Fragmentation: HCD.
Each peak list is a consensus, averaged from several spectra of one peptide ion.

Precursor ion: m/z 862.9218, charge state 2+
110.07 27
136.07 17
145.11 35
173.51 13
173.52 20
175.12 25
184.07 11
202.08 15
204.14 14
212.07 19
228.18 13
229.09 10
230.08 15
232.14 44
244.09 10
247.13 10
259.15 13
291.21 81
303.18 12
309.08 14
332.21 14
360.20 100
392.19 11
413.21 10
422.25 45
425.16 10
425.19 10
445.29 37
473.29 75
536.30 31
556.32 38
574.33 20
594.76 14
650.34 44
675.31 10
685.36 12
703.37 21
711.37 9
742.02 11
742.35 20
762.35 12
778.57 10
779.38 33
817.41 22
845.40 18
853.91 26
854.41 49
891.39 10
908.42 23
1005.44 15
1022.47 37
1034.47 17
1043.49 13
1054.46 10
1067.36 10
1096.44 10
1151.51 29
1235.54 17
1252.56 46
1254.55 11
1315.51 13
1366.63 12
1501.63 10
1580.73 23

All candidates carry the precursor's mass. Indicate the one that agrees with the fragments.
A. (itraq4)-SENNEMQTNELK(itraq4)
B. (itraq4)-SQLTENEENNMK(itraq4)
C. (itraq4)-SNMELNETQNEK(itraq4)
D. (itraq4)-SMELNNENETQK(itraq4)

(itraq4)-SQLTENEENNMK(itraq4), choice B. Per candidate, the matched b and y ions number 2 for A, 15 for B, 2 for C and 2 for D.

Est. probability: 99%
Fragment annotation: b2 = 360.20, y1 = 291.21, b3 = 473.29, parent-NH3^2+ = 854.41, y9 = 1252.56, y2 = 422.25, y4 = 650.34, b1 = 232.14, b4-H2O = 556.32, y7 = 1022.47, a3 = 445.29, cleaved tag = 145.11, y5 = 779.38, y3 = 536.30, y8 = 1151.51, parent-H2O^2+ = 853.91, y6 = 908.42, b6 = 817.41, b5 = 703.37, b4 = 574.33, y9-NH3 = 1235.54, y7-NH3 = 1005.44, a1 = 204.14, a2 = 332.21, b5-H2O = 685.36, y5-NH3 = 762.35, y6-NH3 = 891.39, int. NN = 229.09, int. EN = 244.09